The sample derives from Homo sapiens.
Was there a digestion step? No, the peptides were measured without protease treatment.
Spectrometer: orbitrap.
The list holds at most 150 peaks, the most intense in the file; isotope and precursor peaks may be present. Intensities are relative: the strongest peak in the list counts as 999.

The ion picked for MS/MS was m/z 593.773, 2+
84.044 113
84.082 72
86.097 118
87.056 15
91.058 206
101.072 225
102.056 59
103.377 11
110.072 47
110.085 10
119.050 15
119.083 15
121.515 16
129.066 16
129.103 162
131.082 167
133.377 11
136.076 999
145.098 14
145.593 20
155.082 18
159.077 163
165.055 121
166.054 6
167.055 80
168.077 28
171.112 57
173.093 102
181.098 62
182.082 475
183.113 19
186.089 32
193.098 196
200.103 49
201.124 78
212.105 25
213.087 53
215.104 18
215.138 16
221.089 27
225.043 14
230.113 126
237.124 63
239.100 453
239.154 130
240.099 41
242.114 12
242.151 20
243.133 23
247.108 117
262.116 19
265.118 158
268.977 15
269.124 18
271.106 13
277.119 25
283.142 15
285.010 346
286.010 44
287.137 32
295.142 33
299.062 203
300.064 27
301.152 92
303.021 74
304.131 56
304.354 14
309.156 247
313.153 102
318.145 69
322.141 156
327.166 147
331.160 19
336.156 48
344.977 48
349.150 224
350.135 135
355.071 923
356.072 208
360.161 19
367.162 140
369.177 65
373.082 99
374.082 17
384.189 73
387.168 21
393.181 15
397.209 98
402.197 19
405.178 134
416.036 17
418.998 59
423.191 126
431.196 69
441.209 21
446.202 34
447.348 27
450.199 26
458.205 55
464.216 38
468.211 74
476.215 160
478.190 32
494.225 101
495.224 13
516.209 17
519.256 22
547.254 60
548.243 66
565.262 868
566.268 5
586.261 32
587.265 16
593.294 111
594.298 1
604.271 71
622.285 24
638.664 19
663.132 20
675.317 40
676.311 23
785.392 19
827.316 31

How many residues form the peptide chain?
11 residues long.

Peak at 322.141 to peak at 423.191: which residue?
The distance between the peaks is 101.050, which fits the residue mass of threonine (T), 101.048.

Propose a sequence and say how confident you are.
SAYTAQPTQGY
Confidence in the match: 0.99
Alternatives: none

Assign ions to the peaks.
immonium Q-NH3 (84.044) | immonium Q (101.072) | a2 (131.082) | immonium Y (136.076) | int TA-CO (145.098) | int TA-H2O (155.082) | b2 (159.077) | int TA (173.093) | y1 (182.082) | int QG (186.089) | int AQ (200.103) | int TQ-H2O (212.105) | int TQ (230.113) | int YT-CO (237.124) | y2 (239.100) | int YT-H2O (247.108) | int YT (265.118) | int TQG-H2O (269.124) | int TAQ-H2O (283.142) | int TQG (287.137) | int TAQ (301.152) | b3-H2O (304.131) | int QPT-H2O (309.156) | int AYT-H2O (318.145) | b3 (322.141) | int QPT (327.166) | int AYT (336.156) | y3-H2O (349.150) | y3-NH3 (350.135) | y3 (367.162) | int PTQG (384.189) | b4-H2O (405.178) | b4 (423.191) | y4-H2O (450.199) | int YTAQ (464.216) | y4 (468.211) | b5-H2O (476.215) | b5 (494.225) | b5 13C (495.224) | y5-H2O (547.254) | y5-NH3 (548.243) | y5 (565.262) | y5 13C (566.268) | b6-H2O (604.271) | b6 (622.285) | y6-H2O (675.317)

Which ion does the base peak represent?
What appears at m/z 136.076 is immonium Y, namely the immonium ion of tyrosine.

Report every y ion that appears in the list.
y1, y2, y3, y4 and y5.

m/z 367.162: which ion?
For m/z 367.162, the assignment is y3: the last 3 residues (QGY), charge 1+.

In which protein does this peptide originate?
RNA-binding protein EWS (EWSR1, Q01844), residues 19 to 29.